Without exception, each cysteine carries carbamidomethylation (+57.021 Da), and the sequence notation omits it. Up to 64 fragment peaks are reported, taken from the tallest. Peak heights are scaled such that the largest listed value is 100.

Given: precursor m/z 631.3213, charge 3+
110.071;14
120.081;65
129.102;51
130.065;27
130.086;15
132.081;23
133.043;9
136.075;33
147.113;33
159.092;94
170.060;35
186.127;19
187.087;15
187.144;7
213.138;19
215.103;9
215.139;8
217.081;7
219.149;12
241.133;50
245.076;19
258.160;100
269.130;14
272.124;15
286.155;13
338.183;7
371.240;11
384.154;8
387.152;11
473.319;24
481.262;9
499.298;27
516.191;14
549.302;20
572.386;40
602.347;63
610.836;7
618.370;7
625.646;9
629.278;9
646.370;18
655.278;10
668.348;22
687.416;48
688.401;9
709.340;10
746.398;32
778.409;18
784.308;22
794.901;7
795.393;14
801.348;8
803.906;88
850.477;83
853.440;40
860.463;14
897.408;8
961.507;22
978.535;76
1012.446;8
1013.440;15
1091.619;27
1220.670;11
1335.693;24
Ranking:
1. WVDGVDEIQYDVGRIK (confidence 99%)
PTMs: none | Bond coverage: 12 of 15 | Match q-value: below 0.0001 | Neutral mass: 1890.942 Da | Order taken from the database: G4-V5, G13-I15
Peak assignments: 147.11 y(1); 473.32 y(4); 572.39 y(5); 687.42 y(6); 850.48 y(7); 978.54 y(8); 1091.62 y(9); 1220.67 y(10); 610.84 y(10)^2; 1335.69 y(11); 668.35 y(11)^2; 746.40 y(13)^2; 803.91 y(14)^2; 853.44 y(15)^2; 286.16 b(2); 801.35 b(7); 129.10 y(1)-H2O; 130.09 y(1)-NH3; 961.51 y(8)-NH3; 481.26 y(8)-NH3^2; 794.90 y(14)-H2O^2; 795.39 y(14)-NH3^2; 258.16 a(2); 625.65 precursor-NH3^3; 215.10 int(VD); 217.08 int(DE-CO); 245.08 int(DE); 272.12 int(VDG); 387.15 int(DGVD); 136.08 imm(Y); 159.09 imm(W)

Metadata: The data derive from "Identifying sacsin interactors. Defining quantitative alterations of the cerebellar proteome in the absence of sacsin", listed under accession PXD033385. The study's record names Homo sapiens and Mus musculus. Experimental condition: strain: C57BL/6; material: cerebellum; genotype: wild type; extract: whole tissue lysate (8 M urea); method: Orbitrap Exploris 480. Protease: trypsin. Fragmentation method: HCD.